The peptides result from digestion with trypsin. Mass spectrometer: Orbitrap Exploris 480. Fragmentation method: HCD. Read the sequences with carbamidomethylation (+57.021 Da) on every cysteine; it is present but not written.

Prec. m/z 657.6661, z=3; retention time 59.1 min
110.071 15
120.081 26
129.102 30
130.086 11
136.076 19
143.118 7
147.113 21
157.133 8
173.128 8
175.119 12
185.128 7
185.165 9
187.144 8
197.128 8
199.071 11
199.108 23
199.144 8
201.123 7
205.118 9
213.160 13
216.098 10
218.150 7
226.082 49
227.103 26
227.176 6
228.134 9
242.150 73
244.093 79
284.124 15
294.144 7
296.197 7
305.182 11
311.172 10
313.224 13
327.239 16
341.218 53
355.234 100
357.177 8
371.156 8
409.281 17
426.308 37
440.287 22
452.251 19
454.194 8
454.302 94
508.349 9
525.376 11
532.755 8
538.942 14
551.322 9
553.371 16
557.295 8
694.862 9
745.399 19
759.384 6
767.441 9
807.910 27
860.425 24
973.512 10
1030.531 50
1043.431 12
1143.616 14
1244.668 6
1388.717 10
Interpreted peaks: 147.11 -> y1, 218.15 -> y2, 305.18 -> y3, 452.25 -> y4, 551.32 -> y5, 745.40 -> y7, 860.43 -> y8, 973.51 -> y9, 1030.53 -> y10, 1143.62 -> y11, 1244.67 -> y12, 1388.72 -> y14, 694.86 -> y14^2+, 759.38 -> y15^2+, 807.91 -> y16^2+, 538.94 -> y16^3+, 244.09 -> b2, 357.18 -> b3, 129.10 -> y1-H2O, 130.09 -> y1-NH3, 201.12 -> y2-NH3, 226.08 -> b2-H2O, 216.10 -> a2, 284.12 -> PEG internal, 371.16 -> PEGS internal, 110.07 -> imm H, 120.08 -> imm F
Peptide: ENLPEGSTLGLDGHVFSAK
Match confidence: 99%
Formula: C86H135N23O30
Calculated monoisotopic mass: 1969.9745 Da
Matched intensity: 42%
Backbone bonds with an ion: 15 of 18
Precursor neutral mass: 1969.976 Da
Stretches of unproven order: E1-N2, G6-S7, G13-H14